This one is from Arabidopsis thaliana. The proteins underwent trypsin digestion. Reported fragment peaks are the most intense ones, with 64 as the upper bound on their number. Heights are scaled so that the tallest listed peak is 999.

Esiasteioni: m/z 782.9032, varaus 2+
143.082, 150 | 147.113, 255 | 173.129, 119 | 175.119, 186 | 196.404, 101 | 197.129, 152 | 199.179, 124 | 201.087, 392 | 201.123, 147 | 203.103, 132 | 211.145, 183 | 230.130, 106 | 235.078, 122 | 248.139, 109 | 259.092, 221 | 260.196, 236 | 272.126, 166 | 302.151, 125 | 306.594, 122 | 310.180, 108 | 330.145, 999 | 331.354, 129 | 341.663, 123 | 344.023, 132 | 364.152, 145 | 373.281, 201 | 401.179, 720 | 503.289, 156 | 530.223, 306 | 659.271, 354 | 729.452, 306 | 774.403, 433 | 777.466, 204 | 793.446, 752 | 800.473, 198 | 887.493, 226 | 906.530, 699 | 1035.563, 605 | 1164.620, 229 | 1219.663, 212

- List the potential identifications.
  (pyro)-QFAAEEISSM(ox)VLIK (99%)

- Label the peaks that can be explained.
  143.08 (int AA); 147.11 (y1); 173.13 (int IS-CO); 201.09 (int AE); 201.12 (int IS); 259.09 (int EE); 260.20 (y2); 272.13 (int AAE); 302.15 (a3); 330.15 (b3); 373.28 (y3); 401.18 (b4); 530.22 (b5); 659.27 (b6); 729.45 (y7-CH4SO); 793.45 (y7); 906.53 (y8); 1035.56 (y9); 1164.62 (y10)